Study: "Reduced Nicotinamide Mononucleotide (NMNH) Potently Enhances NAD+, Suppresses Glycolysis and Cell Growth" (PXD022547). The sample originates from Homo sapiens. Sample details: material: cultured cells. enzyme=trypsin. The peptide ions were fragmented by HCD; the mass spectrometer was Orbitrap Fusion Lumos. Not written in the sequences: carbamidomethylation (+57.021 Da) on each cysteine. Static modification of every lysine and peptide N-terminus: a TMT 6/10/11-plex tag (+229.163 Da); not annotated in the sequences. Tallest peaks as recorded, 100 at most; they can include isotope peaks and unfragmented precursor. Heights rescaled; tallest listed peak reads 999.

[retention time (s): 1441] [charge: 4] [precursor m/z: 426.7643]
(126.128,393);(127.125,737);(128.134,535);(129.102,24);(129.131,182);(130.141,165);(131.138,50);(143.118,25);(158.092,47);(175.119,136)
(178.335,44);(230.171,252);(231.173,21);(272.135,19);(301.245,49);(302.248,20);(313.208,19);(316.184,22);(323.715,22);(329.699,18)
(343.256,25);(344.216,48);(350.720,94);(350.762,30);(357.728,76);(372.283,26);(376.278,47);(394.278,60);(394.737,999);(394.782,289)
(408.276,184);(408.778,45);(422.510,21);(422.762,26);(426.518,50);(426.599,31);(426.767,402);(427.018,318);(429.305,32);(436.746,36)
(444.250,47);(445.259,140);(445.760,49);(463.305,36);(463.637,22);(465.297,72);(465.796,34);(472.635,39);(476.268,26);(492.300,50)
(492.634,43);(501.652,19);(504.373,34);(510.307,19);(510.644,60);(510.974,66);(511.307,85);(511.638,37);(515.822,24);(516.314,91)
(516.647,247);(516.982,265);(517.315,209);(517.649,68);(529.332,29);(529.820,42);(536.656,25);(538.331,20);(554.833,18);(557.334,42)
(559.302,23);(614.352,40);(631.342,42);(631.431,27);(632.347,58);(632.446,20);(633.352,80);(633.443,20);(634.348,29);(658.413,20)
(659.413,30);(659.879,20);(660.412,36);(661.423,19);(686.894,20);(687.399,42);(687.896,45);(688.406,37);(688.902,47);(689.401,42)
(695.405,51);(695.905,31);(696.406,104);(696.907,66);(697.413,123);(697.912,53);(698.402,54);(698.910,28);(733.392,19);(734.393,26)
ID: LKDNEKNR
Estimated probability: 99%
Modified residues: only the fixed ones
Chemical formula: C65[13C]12H133N18[15N]3O21
Calculated monoisotopic mass: 1703.0299 Da
Precursor mass error: -1.0 ppm
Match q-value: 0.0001
Species: Homo sapiens
Precursor neutral mass: 1703.028 Da
Marked peaks: 126.128 reporter; 127.125 reporter; 128.134 reporter; 129.131 reporter; 130.141 reporter; 131.138 reporter; 158.092 y1-NH3; 175.119 y1; 230.171 intact tag; 231.173 intact tag iso1; 272.135 y2-NH3; 323.715 y3^2; 343.256 b1; 350.762 b2^2; 408.276 b3^2; 408.778 b3^2 iso1; 422.510 parent-NH3^4; 422.762 parent-NH3^4 iso1; 426.767 parent^4; 427.018 parent^4 iso1; 436.746 y5-NH3^2; 445.259 y5^2; 445.760 y5^2 iso1; 465.297 b4^2; 465.796 b4^2 iso1; 472.635 b6^3; 529.820 b5^2